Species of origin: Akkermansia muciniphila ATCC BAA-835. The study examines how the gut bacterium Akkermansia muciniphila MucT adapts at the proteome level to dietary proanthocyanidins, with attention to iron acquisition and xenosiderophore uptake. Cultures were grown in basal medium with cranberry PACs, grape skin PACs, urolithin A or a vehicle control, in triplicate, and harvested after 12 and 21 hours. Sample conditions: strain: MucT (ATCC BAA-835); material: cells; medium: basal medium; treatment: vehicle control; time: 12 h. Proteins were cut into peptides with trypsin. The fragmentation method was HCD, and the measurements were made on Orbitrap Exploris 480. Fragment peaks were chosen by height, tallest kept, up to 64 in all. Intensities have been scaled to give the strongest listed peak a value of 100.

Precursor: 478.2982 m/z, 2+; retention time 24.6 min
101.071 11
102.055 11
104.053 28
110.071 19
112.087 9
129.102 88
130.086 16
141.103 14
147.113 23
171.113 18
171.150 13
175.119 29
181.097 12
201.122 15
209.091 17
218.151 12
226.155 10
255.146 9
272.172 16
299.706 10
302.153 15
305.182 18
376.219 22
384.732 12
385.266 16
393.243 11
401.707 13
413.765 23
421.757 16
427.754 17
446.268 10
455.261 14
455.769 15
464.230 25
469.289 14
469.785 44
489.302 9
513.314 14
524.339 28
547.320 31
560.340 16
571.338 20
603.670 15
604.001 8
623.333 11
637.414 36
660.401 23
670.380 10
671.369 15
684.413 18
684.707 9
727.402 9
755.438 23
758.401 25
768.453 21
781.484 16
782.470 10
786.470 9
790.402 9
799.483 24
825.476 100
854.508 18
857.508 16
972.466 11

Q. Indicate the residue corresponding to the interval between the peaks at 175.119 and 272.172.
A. The gap amounts to 97.053; the matching residue is proline (P) at residue mass 97.053.

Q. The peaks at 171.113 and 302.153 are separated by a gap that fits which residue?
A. Observed 131.040, residue mass 131.040, matched to methionine (M).

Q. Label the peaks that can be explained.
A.
y1: 175.119
y2: 272.172
y6++: 393.243
y7++: 421.757
b2: 171.113
b3: 302.153
b5: 571.338
y2-NH3: 255.146
y5-NH3: 637.414
y6-NH3: 768.453
y6-NH3++: 384.732
y7-NH3: 825.476
parent-H2O++: 469.289
parent-NH3++: 469.785
imm M: 104.053
imm R-NH3: 112.087

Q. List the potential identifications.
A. LGMIRLPR (near certain, 98%)

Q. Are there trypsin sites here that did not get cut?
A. 1, namely after R5.